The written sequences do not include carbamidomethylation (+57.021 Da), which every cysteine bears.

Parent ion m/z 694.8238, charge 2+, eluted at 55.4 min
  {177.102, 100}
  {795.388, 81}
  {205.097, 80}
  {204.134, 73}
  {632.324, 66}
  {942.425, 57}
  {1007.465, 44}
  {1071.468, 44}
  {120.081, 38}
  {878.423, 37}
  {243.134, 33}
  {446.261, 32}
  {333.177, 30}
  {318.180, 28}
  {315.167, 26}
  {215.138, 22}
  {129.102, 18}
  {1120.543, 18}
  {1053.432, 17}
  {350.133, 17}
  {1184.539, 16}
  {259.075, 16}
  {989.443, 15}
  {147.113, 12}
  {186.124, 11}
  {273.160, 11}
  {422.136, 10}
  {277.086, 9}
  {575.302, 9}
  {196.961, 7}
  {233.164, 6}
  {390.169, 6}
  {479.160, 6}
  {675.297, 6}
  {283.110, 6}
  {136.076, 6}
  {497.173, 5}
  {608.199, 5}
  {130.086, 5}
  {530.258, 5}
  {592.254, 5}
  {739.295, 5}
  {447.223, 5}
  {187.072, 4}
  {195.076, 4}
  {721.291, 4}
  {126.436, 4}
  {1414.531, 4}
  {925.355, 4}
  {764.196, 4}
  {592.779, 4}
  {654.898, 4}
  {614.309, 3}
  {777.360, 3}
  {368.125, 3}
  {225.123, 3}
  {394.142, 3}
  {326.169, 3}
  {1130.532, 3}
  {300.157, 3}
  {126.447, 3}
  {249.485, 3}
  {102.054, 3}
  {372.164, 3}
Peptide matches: {"GFLEM(+15.99)YGELEGK": "confident"}
Modified residues: oxidation on M5
Calculated mass: 1387.6330 Da
Precursor mass error: +0.1 ppm
Matched intensity: 85%
From protein: aspartyl aminopeptidase (SMACR_08078, A0A8S8ZSI8)
Location: 523-534
Organism: Sordaria macrospora
Order taken from the database: G1-F2
What each peak is: 102.054 [immonium E], 120.081 [immonium F], 129.102 [y1-H2O], 130.086 [y1-NH3], 136.076 [immonium Y], 147.113 [y1], 177.102 [a2], 186.124 [y2-H2O], 187.072 [GE internal], 204.134 [y2], 205.097 [b2], 215.138 [LE-CO internal], 225.123 [LE-H2O internal], 243.134 [LE internal], 259.075 [EM(+15.99)-H2O internal], 277.086 [EM(+15.99) internal], 300.157 [GEL internal], 315.167 [y3-H2O], 318.180 [b3], 333.177 [y3], 350.133 [YGE internal], 368.125 [M(+15.99)YG internal], 390.169 [LEM(+15.99) internal], 446.261 [y4], 447.223 [b4], 497.173 [EM(+15.99)YG internal], 530.258 [b5-CH4SO], 575.302 [y5], 592.779 [y10++], 614.309 [y6-H2O], 632.324 [y6], 795.388 [y7], 878.423 [y8-CH4SO], 942.425 [y8], 1007.465 [y9-CH4SO], 1071.468 [y9], 1184.539 [y10]

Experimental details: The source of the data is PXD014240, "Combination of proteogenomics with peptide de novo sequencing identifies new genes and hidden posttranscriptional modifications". The origin of the sample is Sordaria macrospora. Sample details: strain: R19027 (wild type); genotype: wild type; genome: PRJNA391581; material: mycelium; time: 7 days; medium: BMM liquid medium; method: trypsin digestion, pH 8. The protease used was trypsin.